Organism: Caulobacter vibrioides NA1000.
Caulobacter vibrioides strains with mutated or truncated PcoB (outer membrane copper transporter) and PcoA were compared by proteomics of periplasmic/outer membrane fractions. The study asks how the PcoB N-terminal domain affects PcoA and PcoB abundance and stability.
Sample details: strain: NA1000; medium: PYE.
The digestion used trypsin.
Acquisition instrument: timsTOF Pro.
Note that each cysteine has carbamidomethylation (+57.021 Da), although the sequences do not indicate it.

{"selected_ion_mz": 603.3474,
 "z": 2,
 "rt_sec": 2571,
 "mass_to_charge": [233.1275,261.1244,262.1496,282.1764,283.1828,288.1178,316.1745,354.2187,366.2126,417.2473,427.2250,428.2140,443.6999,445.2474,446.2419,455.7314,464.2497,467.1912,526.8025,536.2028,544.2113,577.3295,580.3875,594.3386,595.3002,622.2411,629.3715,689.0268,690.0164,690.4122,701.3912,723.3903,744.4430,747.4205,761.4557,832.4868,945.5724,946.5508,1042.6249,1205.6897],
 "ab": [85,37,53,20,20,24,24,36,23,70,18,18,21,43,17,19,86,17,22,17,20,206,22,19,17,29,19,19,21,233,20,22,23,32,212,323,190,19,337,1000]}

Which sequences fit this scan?
YPLAALISTTR
Posterior probability: 99%
Other contenders: none

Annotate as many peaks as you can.
- y4, 464.25
- y5, 577.33
- y6, 690.41
- y7, 761.46
- y8, 832.49
- y9, 945.57
- y10, 1042.62
- b2, 261.12
- b4, 445.25
- b6, 629.37
- y4-H2O, 446.24
- a2, 233.13
- a4, 417.25
- parent-H2O++, 594.34
- parent, 1205.69

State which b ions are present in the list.
b2, b4 and b6.

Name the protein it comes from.
Ferrochelatase (hemH, B8GW40), residues 43 to 53.

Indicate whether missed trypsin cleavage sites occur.
Missed cleavages: none.